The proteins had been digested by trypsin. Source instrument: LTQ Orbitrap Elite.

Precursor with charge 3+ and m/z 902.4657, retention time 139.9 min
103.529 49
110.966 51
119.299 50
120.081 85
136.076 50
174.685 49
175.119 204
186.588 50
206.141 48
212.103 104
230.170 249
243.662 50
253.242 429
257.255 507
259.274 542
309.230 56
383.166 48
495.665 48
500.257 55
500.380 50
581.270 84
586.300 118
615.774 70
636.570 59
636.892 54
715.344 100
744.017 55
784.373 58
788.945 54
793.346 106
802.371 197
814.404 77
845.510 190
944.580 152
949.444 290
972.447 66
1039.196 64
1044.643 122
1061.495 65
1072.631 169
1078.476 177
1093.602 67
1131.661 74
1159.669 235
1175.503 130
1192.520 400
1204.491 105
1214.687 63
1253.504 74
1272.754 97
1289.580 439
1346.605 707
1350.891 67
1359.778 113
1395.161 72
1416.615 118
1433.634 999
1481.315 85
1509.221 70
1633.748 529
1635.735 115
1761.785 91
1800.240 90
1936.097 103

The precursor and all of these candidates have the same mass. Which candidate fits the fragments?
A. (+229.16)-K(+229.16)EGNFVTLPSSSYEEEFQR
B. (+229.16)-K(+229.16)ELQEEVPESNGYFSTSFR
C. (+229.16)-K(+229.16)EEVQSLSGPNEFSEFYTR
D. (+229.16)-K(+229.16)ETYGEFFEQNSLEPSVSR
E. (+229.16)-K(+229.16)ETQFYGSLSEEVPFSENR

C; (+229.16)-K(+229.16)EEVQSLSGPNEFSEFYTR.

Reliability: 0.99
Fragment assignments: 120.081 = immonium F | 136.076 = immonium Y | 175.119 = y1 | 212.103 = int PN | 230.170 = cleaved tag | 586.300 = y4 | 636.892 = b7^2 | 715.344 = y5 | 784.373 = y6-H2O | 802.371 = y6 | 845.510 = b3 | 944.580 = b4 | 949.444 = y7 | 1044.643 = a5 | 1072.631 = b5 | 1078.476 = y8 | 1159.669 = b6 | 1175.503 = y9-NH3 | 1192.520 = y9 | 1272.754 = b7 | 1289.580 = y10 | 1346.605 = y11 | 1359.778 = b8 | 1416.615 = y12-NH3 | 1433.634 = y12 | 1633.748 = y14 | 1761.785 = y15